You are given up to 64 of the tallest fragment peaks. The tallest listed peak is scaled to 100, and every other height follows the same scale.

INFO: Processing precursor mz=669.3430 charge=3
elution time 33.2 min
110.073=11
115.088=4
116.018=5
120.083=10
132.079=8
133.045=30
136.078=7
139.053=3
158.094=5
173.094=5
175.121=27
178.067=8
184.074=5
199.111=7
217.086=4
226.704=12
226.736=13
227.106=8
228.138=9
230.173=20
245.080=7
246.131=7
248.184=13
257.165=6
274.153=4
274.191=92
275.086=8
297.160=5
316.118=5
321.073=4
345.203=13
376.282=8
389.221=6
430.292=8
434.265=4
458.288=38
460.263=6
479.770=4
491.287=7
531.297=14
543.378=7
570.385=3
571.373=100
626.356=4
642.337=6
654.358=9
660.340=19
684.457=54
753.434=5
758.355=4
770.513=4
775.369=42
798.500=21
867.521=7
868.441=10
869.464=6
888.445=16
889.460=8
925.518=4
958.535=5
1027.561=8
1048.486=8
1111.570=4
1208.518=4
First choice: (+229.16)-DLLLNC(+57.02)C(+57.02)IDEAADVR
Assignment confidence: high, 99%
Formula: C80[13C]4H141N22[15N]O29S2
Monoisotopic mass: 2004.9812 Da
Precursor error: +13.0 ppm
Share of listed intensity explained: 68%
Cleavages seen: 12 of 14
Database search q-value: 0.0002
Order taken from the database: C7-I8
Interpreted peaks:
immonium C(cam): 133.045
y(1)-NH3: 158.094
y(1): 175.121
int. DE-CO: 217.086
int. LN: 228.138
intact tag: 230.173
int. DE: 245.080
y(2)-NH3: 257.165
y(2): 274.191
int. NC(+57.02): 275.086
int. DEA: 316.118
int. C(+57.02)C(+57.02): 321.073
b(1): 345.203
y(3): 389.221
a(2): 430.292
b(2): 458.288
y(5): 531.297
a(3): 543.378
b(3): 571.373
y(6): 660.340
b(4): 684.457
a(5): 770.513
y(7): 775.369
b(5): 798.500
b(6): 958.535
y(9): 1048.486
y(10): 1208.518

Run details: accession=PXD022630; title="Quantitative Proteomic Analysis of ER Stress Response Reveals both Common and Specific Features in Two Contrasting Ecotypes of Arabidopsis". This sample is of Arabidopsis thaliana origin. Conditions of this sample: material: whole seedlings. The peptides come from proteins digested with trypsin. Instrument: Q Exactive; fragmentation: HCD.